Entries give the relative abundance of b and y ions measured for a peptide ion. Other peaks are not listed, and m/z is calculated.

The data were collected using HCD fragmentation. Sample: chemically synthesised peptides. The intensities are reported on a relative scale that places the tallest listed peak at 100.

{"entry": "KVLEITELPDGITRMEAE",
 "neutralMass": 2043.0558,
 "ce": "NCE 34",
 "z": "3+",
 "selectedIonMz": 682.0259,
 "Mz": [148.060, 219.098, 228.171, 341.255, 342.718, 470.297, 512.308, 559.761, 583.381, 616.303, 635.282, 684.429, 736.329, 783.448, 813.472, 849.413, 906.435, 913.490, 926.556, 1021.462, 1118.515, 1195.657],
 "ab": [100, 28, 6, 10, 4, 19, 3, 58, 29, 3, 13, 17, 80, 3, 89, 12, 84, 6, 39, 63, 84, 4],
 "annotation": ["y1", "y2", "b2", "b3", "b6²⁺", "b4", "b9²⁺", "y10²⁺", "b5", "y11²⁺", "y5", "b6", "y6", "b14²⁺", "b7", "y7", "y8", "b16²⁺", "b8", "y9", "y10", "b11"]}

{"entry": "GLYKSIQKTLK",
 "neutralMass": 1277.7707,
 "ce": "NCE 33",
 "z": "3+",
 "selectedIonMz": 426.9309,
 "Mz": [147.113, 171.113, 245.173, 260.197, 334.176, 361.245, 409.261, 462.271, 473.308, 489.340, 510.298, 549.303, 554.840, 617.398, 662.387, 730.482, 790.446, 817.514, 945.609],
 "ab": [75, 41, 2, 32, 7, 53, 14, 5, 59, 37, 3, 14, 49, 24, 5, 17, 2, 100, 8],
 "annotation": ["y1", "b2", "y4²⁺", "y2", "b3", "y3", "y7²⁺", "b4", "y8²⁺", "y4", "b9²⁺", "b5", "y9²⁺", "y5", "b6", "y6", "b7", "y7", "y8"]}

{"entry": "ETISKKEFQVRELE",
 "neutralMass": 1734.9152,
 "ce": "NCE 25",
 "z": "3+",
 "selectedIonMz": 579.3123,
 "Mz": [148.060, 231.098, 546.288, 589.314, 645.357, 653.362, 696.878, 753.420, 794.938, 803.944],
 "ab": [22, 44, 11, 11, 22, 11, 78, 100, 22, 11],
 "annotation": ["y1", "b2", "y4", "y9²⁺", "y5", "y10²⁺", "y11²⁺", "y12²⁺", "b13²⁺", "y13²⁺"]}

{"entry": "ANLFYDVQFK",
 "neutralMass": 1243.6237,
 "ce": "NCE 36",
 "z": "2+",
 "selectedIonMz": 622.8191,
 "Mz": [147.113, 186.087, 294.181, 299.171, 422.240, 521.308, 636.335, 799.398, 946.467, 1059.551],
 "ab": [7, 100, 24, 18, 14, 19, 14, 29, 17, 4],
 "annotation": ["y1", "b2", "y2", "b3", "y3", "y4", "y5", "y6", "y7", "y8"]}

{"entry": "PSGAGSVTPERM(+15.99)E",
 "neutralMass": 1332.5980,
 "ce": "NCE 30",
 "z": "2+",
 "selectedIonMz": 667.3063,
 "Mz": [185.092, 242.114, 295.096, 313.151, 370.172, 389.674, 451.197, 457.204, 520.262, 556.273, 575.264, 580.240, 593.780, 618.780, 657.320, 677.292, 778.340, 877.408, 883.416, 964.440, 1021.462, 1039.517, 1092.499, 1149.521, 1236.552],
 "ab": [38, 33, 5, 52, 18, 1, 12, 18, 8, 18, 3, 3, 8, 7, 23, 100, 74, 30, 2, 19, 45, 2, 9, 33, 31],
 "annotation": ["b2", "b3", "y2", "b4", "b5", "y6²⁺", "y3", "b6", "b11²⁺", "b7", "y11²⁺", "y4", "b12²⁺", "y12²⁺", "b8", "y5", "y6", "y7", "b10", "y8", "y9", "b11", "y10", "y11", "y12"]}

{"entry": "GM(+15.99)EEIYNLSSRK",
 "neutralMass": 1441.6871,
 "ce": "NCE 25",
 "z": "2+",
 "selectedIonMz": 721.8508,
 "Mz": [147.113, 205.064, 303.214, 334.107, 390.246, 463.149, 477.278, 490.780, 555.301, 576.233, 590.362, 619.822, 648.798, 693.340, 704.405, 739.297, 853.340, 867.468, 966.424, 980.552, 1053.456, 1109.595, 1238.638, 1296.589],
 "ab": [6, 27, 5, 19, 11, 38, 40, 3, 15, 27, 19, 41, 3, 10, 47, 11, 5, 100, 8, 45, 2, 22, 28, 4],
 "annotation": ["y1", "b2", "y2", "b3", "y3", "b4", "y4", "y8²⁺", "y9²⁺", "b5", "y5", "y10²⁺", "b11²⁺", "y11²⁺", "y6", "b6", "b7", "y7", "b8", "y8", "b9", "y9", "y10", "b11"]}

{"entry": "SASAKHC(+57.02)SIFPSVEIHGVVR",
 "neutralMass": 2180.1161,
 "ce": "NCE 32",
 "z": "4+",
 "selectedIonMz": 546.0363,
 "Mz": [159.076, 175.119, 246.108, 274.187, 284.172, 340.714, 364.877, 371.669, 373.256, 405.235, 413.900, 415.185, 430.277, 454.769, 458.227, 471.727, 498.285, 501.242, 545.261, 546.812, 567.336, 579.635, 582.299, 620.346, 622.333, 637.303, 646.012, 675.023, 680.420, 698.702, 720.404, 751.359, 800.419, 809.463, 829.362, 868.949, 908.531, 942.446, 995.563, 1089.515, 1092.616, 1239.684],
 "ab": [20, 7, 3, 3, 19, 9, 13, 4, 2, 3, 3, 10, 29, 5, 5, 6, 12, 2, 5, 100, 33, 4, 3, 26, 2, 4, 3, 22, 15, 2, 2, 5, 3, 21, 3, 2, 7, 5, 14, 3, 10, 2],
 "annotation": ["b2", "y1", "b3", "y2", "y5²⁺", "y6²⁺", "y10³⁺", "b7²⁺", "y3", "y7²⁺", "y11³⁺", "b8²⁺", "y4", "y8²⁺", "b13³⁺", "b9²⁺", "y9²⁺", "b14³⁺", "b10²⁺", "y10²⁺", "y5", "y15³⁺", "b6", "y11²⁺", "y16³⁺", "b12²⁺", "y17³⁺", "y18³⁺", "y6", "y19³⁺", "y13²⁺", "b14²⁺", "y14²⁺", "y7", "b8", "y15²⁺", "y8", "b9", "y9", "b10", "y10", "y11"]}

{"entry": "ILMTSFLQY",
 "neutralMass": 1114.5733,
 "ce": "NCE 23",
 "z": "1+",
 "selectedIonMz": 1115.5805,
 "Mz": [227.175, 310.140, 358.216, 423.224, 459.264, 546.296, 570.292, 657.324, 693.364, 758.372, 806.448, 889.412, 934.507, 1002.496],
 "ab": [3, 12, 2, 7, 8, 9, 14, 19, 88, 17, 91, 18, 100, 2],
 "annotation": ["b2", "y2", "b3", "y3", "b4", "b5", "y4", "y5", "b6", "y6", "b7", "y7", "b8", "y8"]}

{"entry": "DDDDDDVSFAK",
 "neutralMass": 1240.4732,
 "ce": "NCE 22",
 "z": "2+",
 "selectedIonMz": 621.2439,
 "Mz": [147.113, 218.150, 231.061, 346.088, 365.218, 452.250, 461.115, 506.217, 551.319, 563.730, 576.142, 666.346, 691.169, 781.373, 790.237, 877.269, 896.400, 1011.427, 1024.338],
 "ab": [14, 21, 73, 36, 18, 62, 27, 45, 20, 11, 15, 28, 14, 51, 14, 5, 65, 100, 4],
 "annotation": ["y1", "y2", "b2", "b3", "y3", "y4", "b4", "y9²⁺", "y5", "y10²⁺", "b5", "y6", "b6", "y7", "b7", "b8", "y8", "y9", "b9"]}

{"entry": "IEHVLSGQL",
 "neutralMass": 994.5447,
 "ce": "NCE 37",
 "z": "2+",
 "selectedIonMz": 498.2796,
 "Mz": [132.102, 240.134, 243.134, 260.160, 368.703, 380.193, 479.261, 592.345, 679.377, 736.399, 753.425, 864.457],
 "ab": [33, 1, 38, 1, 2, 100, 50, 16, 7, 5, 4, 1],
 "annotation": ["y1", "b4²⁺", "b2", "y2", "b7²⁺", "b3", "b4", "b5", "b6", "b7", "y7", "b8"]}

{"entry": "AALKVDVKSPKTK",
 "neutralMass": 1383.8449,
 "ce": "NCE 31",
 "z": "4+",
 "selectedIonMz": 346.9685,
 "Mz": [143.081, 147.113, 230.150, 237.158, 248.160, 256.166, 263.173, 280.674, 344.721, 376.255, 377.236, 394.255, 414.931, 438.610, 451.769, 473.308, 501.303, 560.340, 565.351, 598.356, 621.893, 688.435, 787.504, 902.531, 1001.599],
 "ab": [20, 25, 14, 13, 38, 7, 27, 18, 34, 16, 8, 50, 15, 13, 18, 67, 44, 100, 64, 11, 6, 24, 9, 16, 9],
 "annotation": ["b2", "y1", "y6³⁺", "y4²⁺", "y2", "b3", "y7³⁺", "y5²⁺", "y6²⁺", "y3", "y10³⁺", "y7²⁺", "y11³⁺", "y12³⁺", "y8²⁺", "y4", "y9²⁺", "y5", "y10²⁺", "b6", "y11²⁺", "y6", "y7", "y8", "y9"]}